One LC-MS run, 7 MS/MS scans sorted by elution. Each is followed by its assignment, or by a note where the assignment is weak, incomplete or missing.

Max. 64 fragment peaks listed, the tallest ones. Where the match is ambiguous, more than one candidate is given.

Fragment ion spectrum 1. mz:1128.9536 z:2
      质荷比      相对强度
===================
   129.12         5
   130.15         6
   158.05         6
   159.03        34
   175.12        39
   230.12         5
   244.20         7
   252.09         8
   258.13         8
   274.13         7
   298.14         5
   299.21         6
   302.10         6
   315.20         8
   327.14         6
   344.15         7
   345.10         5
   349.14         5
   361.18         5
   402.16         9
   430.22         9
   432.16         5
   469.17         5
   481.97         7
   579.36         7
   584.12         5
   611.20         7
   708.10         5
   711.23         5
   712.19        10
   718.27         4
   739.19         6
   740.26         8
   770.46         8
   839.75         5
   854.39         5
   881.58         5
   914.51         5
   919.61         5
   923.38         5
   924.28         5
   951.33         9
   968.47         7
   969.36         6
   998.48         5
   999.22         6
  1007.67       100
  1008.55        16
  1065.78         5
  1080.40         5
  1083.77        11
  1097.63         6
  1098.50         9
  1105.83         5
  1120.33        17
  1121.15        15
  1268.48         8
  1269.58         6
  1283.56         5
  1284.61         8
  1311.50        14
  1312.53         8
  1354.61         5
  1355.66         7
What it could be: none found

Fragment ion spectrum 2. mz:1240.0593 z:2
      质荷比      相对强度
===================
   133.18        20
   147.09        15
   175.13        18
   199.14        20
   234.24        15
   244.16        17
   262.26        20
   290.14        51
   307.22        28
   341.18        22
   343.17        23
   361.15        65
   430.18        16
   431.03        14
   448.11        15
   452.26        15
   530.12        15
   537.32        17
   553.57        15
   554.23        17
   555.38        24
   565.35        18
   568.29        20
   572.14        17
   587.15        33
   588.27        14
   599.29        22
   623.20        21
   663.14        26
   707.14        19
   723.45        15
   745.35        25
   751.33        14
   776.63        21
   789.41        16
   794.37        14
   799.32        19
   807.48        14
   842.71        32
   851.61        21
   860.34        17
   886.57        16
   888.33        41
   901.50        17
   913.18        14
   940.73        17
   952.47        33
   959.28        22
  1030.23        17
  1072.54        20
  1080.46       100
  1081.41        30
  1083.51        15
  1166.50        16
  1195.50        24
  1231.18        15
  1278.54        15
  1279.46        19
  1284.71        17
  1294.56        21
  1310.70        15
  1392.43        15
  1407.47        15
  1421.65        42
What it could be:
1. C[Carbamidomethyl]EAFGWHAIIVDGHSVEELC[Carbamidomethyl]K and a sodium ion in place of a proton (+21.982 Da), position not fixed by the fragments (probable)
Assignments: 133.18: a1, 147.09: y1, 290.14: b2, 307.22: y2, 343.17: b3-H2O, 361.15: b3, 565.35: b5, 751.33: b6, 799.32: y6, 860.34: a7, 888.33: b7, 959.28: b8, 1072.54: b9, 1080.46: y9, 1081.41: y9 iso1, 1195.50: y10, 1231.18: precursor-H2O^2, 1284.71: b11, 1294.56: y11

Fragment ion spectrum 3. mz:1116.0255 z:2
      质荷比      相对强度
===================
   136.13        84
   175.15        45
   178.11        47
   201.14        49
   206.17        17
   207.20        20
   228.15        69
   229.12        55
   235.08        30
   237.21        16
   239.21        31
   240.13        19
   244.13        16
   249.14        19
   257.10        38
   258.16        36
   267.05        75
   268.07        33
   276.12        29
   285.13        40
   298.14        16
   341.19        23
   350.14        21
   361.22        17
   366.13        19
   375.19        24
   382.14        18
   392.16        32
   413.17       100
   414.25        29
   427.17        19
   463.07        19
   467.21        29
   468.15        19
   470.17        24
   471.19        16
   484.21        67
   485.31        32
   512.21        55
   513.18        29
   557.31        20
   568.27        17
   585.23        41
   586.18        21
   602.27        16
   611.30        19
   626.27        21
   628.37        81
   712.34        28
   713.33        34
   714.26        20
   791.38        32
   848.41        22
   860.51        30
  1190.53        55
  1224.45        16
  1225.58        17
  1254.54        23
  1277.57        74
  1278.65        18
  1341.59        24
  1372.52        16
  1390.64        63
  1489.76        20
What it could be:
1. LN[Deamidated]FHPDQEDQFFSLVHEK (uncertain)
2. LNFHPDQEDQ[Deamidated]FFSLVHEK (outside chance)
3. LNFHPDQ[Deamidated]EDQFFSLVHEK (outside chance)
Assignments (top candidate): 201.14: a2, 276.12: y2, 413.17: y3, 414.25: y3 iso1, 512.21: y4, 712.34: y6, 1225.58: b10, 1372.52: b11, 1489.76: y12-NH3

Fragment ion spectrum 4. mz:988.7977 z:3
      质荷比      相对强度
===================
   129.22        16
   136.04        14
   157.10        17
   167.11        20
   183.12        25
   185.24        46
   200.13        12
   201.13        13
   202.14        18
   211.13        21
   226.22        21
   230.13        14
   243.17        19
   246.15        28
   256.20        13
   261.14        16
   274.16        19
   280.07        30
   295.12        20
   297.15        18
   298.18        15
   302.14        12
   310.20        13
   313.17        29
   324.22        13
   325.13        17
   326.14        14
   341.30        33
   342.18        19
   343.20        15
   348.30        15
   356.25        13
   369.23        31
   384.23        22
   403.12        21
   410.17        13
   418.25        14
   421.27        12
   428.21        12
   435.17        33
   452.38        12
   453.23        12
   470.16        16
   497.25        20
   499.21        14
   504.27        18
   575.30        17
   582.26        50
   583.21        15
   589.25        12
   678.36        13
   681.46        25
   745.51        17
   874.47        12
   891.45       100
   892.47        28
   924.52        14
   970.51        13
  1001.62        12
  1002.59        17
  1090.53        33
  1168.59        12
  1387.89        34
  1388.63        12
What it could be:
1. STMENDSSNLDPSQAPSLAQPLVFSNSK (probable)
Assignments: 302.14: b3-H2O, 341.30: y6^2, 348.30: y3, 435.17: y4, 582.26: y5, 583.21: y5 iso1, 681.46: y6, 874.47: y8-NH3, 891.45: y8, 892.47: y8 iso1, 1090.53: y10, 1387.89: y13, 1388.63: y26^2

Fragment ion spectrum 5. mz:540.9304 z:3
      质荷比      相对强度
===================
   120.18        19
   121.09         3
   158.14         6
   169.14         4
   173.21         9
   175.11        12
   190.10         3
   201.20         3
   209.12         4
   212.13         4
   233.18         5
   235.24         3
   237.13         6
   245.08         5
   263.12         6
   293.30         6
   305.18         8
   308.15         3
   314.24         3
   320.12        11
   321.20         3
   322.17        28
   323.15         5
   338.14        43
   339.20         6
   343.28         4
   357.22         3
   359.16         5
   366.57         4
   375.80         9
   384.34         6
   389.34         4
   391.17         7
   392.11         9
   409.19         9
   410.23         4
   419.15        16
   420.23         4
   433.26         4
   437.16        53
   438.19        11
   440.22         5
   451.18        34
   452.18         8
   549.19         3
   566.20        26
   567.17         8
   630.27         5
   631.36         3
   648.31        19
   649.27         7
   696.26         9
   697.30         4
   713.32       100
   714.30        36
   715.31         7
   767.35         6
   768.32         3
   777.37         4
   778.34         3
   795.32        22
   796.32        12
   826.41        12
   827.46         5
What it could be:
1. EAHVPNFIFDEFR (secure)
Assignments: 120.18: imm. F, 175.11: y1, 201.20: b2, 305.18: y2-NH3, 320.12: b3-H2O, 322.17: y2, 338.14: b3, 409.19: a4, 419.15: b4-H2O, 420.23: b4-H2O iso1, 437.16: b4, 438.19: b4 iso1, 451.18: y3, 452.18: y3 iso1, 549.19: y4-NH3, 566.20: y4, 567.17: y4 iso1, 630.27: b6-H2O, 648.31: b6, 649.27: b6 iso1, 696.26: y5-NH3, 697.30: y5-NH3 iso1, 713.32: y5, 714.30: y5 iso1, 777.37: b7-H2O, 795.32: b7, 796.32: b7 iso1, 826.41: y6, 827.46: y6 iso1

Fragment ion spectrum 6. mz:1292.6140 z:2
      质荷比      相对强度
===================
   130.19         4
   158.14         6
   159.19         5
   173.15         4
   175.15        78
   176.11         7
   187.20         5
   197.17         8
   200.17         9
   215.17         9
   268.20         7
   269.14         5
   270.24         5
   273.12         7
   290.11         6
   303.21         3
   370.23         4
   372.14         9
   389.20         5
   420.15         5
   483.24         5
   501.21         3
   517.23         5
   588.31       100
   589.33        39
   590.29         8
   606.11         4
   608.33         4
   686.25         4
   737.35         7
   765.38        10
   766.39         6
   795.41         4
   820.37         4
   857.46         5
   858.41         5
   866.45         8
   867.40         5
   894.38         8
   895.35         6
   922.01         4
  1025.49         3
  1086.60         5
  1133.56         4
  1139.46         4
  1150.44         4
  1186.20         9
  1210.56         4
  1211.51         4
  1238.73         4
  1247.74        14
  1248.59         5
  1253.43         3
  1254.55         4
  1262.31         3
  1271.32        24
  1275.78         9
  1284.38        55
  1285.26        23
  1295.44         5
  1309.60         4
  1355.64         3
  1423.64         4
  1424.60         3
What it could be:
1. ITAQSIEELC[Carbamidomethyl]AVNLYGPDAQVDR with a sodium ion in place of a proton (+21.982 Da); the site is not settled (probable)
Assignments: 158.14: y1-NH3, 175.15: y1, 187.20: a2, 197.17: b2-H2O, 215.17: b2, 268.20: b3-H2O, 273.12: y2-NH3, 290.11: y2, 372.14: y3-NH3, 389.20: y3, 483.24: b5-H2O, 501.21: b5, 517.23: y4, 588.31: y5, 589.33: y5 iso1, 686.25: y6-NH3, 737.35: a7, 765.38: b7, 857.46: y8, 866.45: a8, 894.38: b8, 1133.56: y10, 1139.46: a10, 1150.44: b10-NH3, 1210.56: a11, 1247.74: y11, 1248.59: y11 iso1, 1309.60: a12

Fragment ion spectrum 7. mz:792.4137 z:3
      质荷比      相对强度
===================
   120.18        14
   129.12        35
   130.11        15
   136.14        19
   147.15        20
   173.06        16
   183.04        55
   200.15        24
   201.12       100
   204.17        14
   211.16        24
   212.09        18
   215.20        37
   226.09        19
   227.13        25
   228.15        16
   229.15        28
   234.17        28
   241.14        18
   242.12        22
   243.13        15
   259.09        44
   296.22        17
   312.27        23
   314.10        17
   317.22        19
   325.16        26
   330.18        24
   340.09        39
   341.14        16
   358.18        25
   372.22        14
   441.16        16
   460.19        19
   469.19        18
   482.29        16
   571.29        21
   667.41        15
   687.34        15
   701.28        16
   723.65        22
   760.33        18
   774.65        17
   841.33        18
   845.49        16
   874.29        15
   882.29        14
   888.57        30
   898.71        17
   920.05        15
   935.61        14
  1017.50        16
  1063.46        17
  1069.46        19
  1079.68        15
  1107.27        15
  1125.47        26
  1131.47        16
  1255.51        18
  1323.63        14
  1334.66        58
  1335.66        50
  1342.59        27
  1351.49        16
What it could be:
1. EVEEISLLQPQVEESVLNLGK + a sodium ion in place of a proton (+21.982 Da) (site open) (uncertain)
Assignments: 129.12: y1-H2O, 147.15: y1, 201.12: a2, 204.17: y2, 211.16: b2-H2O, 229.15: b2, 317.22: y3, 330.18: a3, 340.09: b3-H2O, 358.18: b3, 469.19: b4-H2O, 687.34: b6, 888.57: y16^2, 1334.66: y12, 1335.66: y12 iso1

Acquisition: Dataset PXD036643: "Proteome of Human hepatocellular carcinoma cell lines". The sample is from Homo sapiens. Sample conditions: run type: fraction series; strain: HCCLM3; material: cultured cells; health: hepatocellular carcinoma; medium: DMEM with 10% fetal bovine serum; extract: whole-cell lysate tryptic peptides, high-pH reversed-phase fractionated; fraction: 4. Protease used: trypsin. Note that the data were acquired on Q Exactive HF with HCD fragmentation. Fragment m/z values are accurate only to about 0.5.